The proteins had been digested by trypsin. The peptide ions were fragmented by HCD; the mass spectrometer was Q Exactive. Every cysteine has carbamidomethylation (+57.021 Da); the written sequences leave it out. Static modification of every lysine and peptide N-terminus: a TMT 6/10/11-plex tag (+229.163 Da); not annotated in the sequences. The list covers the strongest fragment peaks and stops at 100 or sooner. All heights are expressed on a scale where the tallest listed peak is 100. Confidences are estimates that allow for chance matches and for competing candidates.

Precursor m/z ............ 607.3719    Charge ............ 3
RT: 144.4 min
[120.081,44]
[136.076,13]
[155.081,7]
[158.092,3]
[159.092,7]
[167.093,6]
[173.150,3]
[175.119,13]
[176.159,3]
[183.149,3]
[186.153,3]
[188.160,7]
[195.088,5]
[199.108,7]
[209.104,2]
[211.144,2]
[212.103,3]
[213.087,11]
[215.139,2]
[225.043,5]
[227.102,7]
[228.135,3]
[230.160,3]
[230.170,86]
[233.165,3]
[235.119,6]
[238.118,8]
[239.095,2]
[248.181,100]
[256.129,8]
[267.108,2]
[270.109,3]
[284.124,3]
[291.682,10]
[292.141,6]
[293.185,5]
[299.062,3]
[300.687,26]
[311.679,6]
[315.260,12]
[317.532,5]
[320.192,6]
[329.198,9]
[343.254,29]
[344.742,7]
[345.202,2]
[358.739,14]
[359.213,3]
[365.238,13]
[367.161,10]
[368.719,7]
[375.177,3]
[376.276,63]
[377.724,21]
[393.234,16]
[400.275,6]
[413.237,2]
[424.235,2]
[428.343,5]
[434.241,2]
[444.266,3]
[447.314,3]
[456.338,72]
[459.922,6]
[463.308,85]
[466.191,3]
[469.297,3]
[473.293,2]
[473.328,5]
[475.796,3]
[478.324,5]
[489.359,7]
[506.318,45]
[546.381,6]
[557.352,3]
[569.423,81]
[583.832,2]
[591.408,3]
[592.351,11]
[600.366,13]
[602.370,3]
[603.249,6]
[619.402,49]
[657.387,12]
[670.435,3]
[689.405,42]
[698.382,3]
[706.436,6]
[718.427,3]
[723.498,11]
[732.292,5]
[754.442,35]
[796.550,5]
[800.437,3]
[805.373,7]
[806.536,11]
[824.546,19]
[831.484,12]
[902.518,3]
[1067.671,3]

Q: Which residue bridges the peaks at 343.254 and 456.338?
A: Difference 113.084, in line with leucine or isoleucine (L/I) (residue mass 113.084).

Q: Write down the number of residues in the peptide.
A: 13 residues long.

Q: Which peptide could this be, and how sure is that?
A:
* ILIPGTLEPGHSK: 0.99

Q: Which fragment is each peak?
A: 155.08 = internal-PG, 167.09 = internal-GH-CO, 183.15 = internal-IP-CO, 195.09 = internal-GH, 199.11 = internal-EP-CO, 211.14 = internal-IP, 215.14 = internal-TL, 227.10 = internal-EP, 230.17 = intact tag, 238.12 = internal-PGT-H2O, 256.13 = internal-PGT, 284.12 = internal-EPG, 291.68 = y3-H2O++, 292.14 = internal-PGH, 300.69 = y3++, 315.26 = a1, 320.19 = y4-H2O++, 329.20 = y4++, 343.25 = b1, 368.72 = y5-H2O++, 376.28 = y1, 377.72 = y5++, 428.34 = a2, 456.34 = b2, 463.31 = y2, 569.42 = b3, 600.37 = y3, 657.39 = y4, 723.50 = b5, 754.44 = y5, 796.55 = a6, 806.54 = b6-H2O, 824.55 = b6